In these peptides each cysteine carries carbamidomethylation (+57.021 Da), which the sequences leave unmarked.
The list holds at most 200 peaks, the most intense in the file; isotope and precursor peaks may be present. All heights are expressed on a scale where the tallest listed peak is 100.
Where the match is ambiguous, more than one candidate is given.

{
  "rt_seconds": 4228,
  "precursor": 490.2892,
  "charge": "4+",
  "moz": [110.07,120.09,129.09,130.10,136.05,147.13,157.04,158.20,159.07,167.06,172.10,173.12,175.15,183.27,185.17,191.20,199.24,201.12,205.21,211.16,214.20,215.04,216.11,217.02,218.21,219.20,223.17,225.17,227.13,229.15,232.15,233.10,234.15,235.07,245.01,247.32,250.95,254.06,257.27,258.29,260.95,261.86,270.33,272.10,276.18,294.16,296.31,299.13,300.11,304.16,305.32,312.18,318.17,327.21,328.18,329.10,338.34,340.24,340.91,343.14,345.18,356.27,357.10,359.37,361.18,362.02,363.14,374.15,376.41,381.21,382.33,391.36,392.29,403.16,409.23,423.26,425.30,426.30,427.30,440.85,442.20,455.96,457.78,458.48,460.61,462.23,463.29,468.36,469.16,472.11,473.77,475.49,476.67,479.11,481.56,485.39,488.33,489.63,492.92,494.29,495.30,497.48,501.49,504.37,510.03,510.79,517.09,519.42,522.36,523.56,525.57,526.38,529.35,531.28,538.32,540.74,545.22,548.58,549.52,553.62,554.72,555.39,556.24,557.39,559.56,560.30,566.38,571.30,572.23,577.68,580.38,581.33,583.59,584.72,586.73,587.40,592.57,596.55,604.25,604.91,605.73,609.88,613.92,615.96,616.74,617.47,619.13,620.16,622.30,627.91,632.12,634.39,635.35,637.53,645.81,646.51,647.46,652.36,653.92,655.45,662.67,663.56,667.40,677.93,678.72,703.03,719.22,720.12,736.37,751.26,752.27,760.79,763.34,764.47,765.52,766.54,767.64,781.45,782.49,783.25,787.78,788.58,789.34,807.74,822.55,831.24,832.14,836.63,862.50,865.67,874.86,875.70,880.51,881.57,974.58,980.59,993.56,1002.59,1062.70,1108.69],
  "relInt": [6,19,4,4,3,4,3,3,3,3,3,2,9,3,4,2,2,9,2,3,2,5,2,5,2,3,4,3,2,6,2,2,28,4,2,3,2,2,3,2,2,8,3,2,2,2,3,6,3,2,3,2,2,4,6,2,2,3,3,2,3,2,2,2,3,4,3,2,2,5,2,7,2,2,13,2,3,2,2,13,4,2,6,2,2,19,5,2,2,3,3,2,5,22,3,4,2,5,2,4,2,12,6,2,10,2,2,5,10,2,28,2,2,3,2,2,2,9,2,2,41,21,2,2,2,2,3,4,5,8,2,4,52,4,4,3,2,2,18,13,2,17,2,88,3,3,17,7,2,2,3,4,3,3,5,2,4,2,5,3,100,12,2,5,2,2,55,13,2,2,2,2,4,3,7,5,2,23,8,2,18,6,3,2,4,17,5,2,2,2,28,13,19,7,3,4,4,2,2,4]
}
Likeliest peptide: LPSSHISAFPRPLPLLGR
Certainty: very strong
Alternative assignments: nothing close
Formula: C91H148N26O22
Precursor mass error: +0.8 ppm
Matched intensity: 41%
Backbone bonds with an ion: 12 of 17
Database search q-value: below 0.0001
Protein match: Cupin domain-containing protein (TGME49_213040, S8F8V9)
Location: 854-871
Organism: Toxoplasma gondii
Precursor neutral mass: 1957.128 Da
Order not shown by the fragments: A8-F9, P10-L13, P14-L15
Fragment matches:
662.67  y12++
615.96  y17+++
719.22  y13++
583.59  y10++ or y16+++
554.72  y15+++
874.86  y16++
525.57  y14+++
555.39  y5+
120.09  imm(F)
787.78  y14++
619.13  y11++
831.24  y15++
510.03  y9++
522.36  b5+
175.15  y1+
110.07  imm(H)
345.18  y3+
211.16  b2+
232.15  y2+
556.24  y5+ 13C
523.56  b5+ 13C

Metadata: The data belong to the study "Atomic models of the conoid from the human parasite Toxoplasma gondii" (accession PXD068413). Material from Toxoplasma gondii was analysed. Proteolysis was carried out with trypsin. The instrument was Orbitrap Eclipse. Fragment tolerance: 0.5 m/z.